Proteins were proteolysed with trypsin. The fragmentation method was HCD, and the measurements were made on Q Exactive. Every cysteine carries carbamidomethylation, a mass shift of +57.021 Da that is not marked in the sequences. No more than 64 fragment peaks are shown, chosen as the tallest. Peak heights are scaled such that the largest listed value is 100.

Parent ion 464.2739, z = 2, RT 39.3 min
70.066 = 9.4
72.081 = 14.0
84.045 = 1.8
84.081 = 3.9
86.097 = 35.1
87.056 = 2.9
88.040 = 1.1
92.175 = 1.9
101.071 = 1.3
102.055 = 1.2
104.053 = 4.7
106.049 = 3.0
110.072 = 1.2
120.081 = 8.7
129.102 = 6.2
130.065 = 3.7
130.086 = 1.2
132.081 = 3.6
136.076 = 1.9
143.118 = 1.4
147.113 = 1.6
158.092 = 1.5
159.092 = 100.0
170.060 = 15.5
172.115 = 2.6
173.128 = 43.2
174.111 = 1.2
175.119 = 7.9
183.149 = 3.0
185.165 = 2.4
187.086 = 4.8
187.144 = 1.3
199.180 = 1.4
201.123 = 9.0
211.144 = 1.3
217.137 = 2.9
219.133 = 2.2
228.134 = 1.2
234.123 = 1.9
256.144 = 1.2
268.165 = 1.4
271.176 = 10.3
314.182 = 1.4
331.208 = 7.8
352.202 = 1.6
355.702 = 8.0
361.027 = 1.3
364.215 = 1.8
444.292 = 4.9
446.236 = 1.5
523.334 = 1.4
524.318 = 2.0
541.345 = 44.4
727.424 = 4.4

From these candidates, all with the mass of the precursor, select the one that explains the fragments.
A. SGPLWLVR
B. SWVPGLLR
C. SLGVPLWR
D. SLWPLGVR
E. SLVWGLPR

Choose D, SLWPLGVR. The matched b and y ions number 1 for A, 1 for B, 4 for C, 8 for D and 4 for E.

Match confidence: near certain
Peak identities:
| m/z | ion |
|---|---|
| 175.119 | y1 |
| 331.208 | y3 |
| 444.292 | y4 |
| 541.345 | y5 |
| 271.176 | y5 2+ |
| 727.424 | y6 |
| 364.215 | y6 2+ |
| 201.123 | b2 |
| 158.092 | y1-NH3 |
| 314.182 | y3-NH3 |
| 524.318 | y5-NH3 |
| 355.702 | y6-NH3 2+ |
| 173.128 | a2 |
| 183.149 | internal-PL-CO |
| 211.144 | internal-PL |
| 268.165 | internal-PLG |
| 70.066 | immonium P |
| 72.081 | immonium V |
| 86.097 | immonium L/I |
| 159.092 | immonium W |